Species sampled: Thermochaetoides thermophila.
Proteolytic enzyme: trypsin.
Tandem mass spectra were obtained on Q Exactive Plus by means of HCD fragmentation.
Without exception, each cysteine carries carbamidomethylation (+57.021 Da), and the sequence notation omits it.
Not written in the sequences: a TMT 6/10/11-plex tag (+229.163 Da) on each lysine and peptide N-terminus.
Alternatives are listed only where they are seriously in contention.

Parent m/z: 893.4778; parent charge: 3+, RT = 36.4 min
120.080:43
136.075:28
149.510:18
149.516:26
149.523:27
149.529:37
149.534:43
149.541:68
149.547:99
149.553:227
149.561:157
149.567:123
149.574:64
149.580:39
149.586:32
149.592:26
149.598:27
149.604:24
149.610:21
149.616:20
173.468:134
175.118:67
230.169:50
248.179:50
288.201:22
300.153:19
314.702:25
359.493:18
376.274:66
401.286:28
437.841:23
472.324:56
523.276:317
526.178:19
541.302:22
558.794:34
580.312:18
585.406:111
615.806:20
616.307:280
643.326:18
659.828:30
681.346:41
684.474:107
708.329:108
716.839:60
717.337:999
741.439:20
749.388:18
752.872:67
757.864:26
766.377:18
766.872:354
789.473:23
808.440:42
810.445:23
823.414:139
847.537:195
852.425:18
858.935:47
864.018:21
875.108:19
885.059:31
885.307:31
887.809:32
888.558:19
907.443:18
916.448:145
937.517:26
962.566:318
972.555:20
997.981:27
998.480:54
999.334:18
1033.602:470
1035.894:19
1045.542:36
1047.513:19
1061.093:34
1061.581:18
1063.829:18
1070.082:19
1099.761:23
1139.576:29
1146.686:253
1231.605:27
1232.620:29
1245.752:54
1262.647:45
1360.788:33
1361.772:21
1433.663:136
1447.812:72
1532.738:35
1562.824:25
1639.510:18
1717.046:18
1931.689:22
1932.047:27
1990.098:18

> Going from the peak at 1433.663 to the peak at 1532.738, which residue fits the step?
A residue mass of 99.068, that of valine (V), matches the observed gap of 99.075.

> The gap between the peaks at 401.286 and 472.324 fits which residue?
A residue mass of 71.037, that of alanine (A), matches the observed gap of 71.038.

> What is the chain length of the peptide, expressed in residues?
A total of 22 residues.

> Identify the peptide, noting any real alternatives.
RLENTSDADSDVLADYVLALLR (very high, 99%)

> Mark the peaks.
175.118 y1+ | 288.201 y2+ | 401.286 y3+ | 472.324 y4+ | 585.406 y5+ | 684.474 y6+ | 847.537 y7+ | 962.566 y8+ | 1033.602 y9+ | 1146.686 y10+ | 1245.752 y11+ | 1360.788 y12+ | 1447.812 y13+ | 1562.824 y14+ | 314.702 b3++ | 1045.542 b7+ | 523.276 b7++ | 558.794 b8++ | 1231.605 b9+ | 616.307 b9++ | 659.828 b10++ | 1433.663 b11+ | 717.337 b11++ | 1532.738 b12+ | 766.872 b12++ | 823.414 b13++ | 858.935 b14++ | 916.448 b15++ | 997.981 b16++ | 1047.513 b17++ | 1139.576 b19++ | 808.440 y15-H2O++ | 708.329 b11-H2O++ | 757.864 b12-H2O++ | 907.443 b15-H2O++ | 887.809 parent-NH3+++ | 300.153 internal LAD | 136.075 immonium Y | 230.169 intact tag | 998.480 b16++ iso1